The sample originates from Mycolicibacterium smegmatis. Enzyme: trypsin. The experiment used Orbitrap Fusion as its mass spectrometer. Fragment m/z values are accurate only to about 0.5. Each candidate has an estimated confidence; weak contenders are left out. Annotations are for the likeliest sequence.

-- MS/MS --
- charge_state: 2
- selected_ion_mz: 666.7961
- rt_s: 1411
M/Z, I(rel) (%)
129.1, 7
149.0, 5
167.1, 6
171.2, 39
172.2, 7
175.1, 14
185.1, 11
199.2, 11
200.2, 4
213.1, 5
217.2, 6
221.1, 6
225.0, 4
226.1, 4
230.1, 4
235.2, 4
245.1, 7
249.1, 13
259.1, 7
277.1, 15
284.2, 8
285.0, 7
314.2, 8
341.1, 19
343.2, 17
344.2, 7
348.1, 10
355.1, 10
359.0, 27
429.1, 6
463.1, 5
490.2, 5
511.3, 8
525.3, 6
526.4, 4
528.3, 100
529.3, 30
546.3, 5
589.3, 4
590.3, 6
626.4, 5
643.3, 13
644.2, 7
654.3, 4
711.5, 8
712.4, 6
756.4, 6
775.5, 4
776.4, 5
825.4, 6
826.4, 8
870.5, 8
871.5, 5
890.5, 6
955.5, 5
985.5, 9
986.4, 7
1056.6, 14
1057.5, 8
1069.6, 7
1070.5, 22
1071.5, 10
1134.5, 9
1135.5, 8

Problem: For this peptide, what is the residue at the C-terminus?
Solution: Arginine (R)

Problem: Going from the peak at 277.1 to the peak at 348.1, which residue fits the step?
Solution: They sit 71.0 apart, and that matches alanine (A) (residue mass 71.0).

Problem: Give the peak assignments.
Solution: y1+ 175.1 | a2+ 249.1 | b2-H2O+ 259.1 | b2+ 277.1 | b3+ 348.1 | b4+ 463.1 | y4-NH3+ 511.3 | y4+ 528.3 | y4+ isotope 529.3 | y5-NH3+ 626.4 | y5+ 643.3 | y5+ isotope 644.2 | y6+ 756.4 | y7+ 870.5 | y7+ isotope 871.5 | y8+ 985.5 | y8+ isotope 986.4 | y9+ 1056.6 | y9+ isotope 1057.5

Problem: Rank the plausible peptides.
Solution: M(+15.99)EADNIDPQQR
Conf.: 99%

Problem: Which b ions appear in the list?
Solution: b2, b3 and b4.

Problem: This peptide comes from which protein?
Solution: Polyketide synthase PKS13 (pks13, I7FMV0), residues 201 to 211 (other genes whose proteins hold it: 1).

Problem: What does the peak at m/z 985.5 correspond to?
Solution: Identity of m/z 985.5: y8+ - the last 8 residues (DNIDPQQR), charge 1+.